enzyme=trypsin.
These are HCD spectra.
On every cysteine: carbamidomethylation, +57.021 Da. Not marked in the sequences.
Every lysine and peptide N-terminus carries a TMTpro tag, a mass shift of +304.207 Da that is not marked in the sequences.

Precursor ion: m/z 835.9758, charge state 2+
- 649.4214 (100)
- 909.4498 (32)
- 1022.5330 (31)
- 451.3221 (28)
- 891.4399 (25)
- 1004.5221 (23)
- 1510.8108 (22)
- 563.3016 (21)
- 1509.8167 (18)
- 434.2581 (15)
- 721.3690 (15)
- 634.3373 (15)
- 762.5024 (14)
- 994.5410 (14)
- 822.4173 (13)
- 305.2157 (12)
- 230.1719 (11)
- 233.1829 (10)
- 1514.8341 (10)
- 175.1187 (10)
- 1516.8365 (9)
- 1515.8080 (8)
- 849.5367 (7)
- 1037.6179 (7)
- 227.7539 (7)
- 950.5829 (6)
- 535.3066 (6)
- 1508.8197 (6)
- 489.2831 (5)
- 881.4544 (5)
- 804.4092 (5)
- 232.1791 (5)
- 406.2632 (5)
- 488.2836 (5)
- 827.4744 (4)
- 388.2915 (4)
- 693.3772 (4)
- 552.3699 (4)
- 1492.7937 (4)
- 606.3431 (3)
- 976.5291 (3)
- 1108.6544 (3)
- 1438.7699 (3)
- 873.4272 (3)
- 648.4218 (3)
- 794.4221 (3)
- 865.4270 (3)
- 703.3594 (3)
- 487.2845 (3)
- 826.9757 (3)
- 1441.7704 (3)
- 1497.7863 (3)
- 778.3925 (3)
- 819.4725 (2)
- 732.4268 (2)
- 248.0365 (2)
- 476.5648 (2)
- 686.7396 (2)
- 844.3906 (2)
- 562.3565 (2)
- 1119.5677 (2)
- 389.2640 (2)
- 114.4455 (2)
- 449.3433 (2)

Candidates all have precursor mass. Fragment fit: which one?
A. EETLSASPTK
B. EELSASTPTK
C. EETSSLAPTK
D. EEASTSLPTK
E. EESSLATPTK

Answer: D
Matches among the b and y ions: 8 for A, 8 for B, 8 for C, 15 for D and 8 for E.

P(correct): 0.99
Assigned peaks: tag ion at 305.2157 | a1 at 406.2632 | b1 at 434.2581 | y1 at 451.3221 | a2 at 535.3066 | y2 at 552.3699 | b2 at 563.3016 | a3 at 606.3431 | b3 at 634.3373 | y3 at 649.4214 | a4 at 693.3772 | b4-H2O at 703.3594 | b4 at 721.3690 | y4 at 762.5024 | a5 at 794.4221 | b5-H2O at 804.4092 | b5 at 822.4173 | precursor-H2O++ at 826.9757 | precursor-H2O++ isotope at 827.4744 | y5 at 849.5367 | a6 at 881.4544 | b6-H2O at 891.4399 | b6 at 909.4498 | y6 at 950.5829 | a7 at 994.5410 | b7-H2O at 1004.5221 | b7 at 1022.5330 | y7 at 1037.6179 | y8 at 1108.6544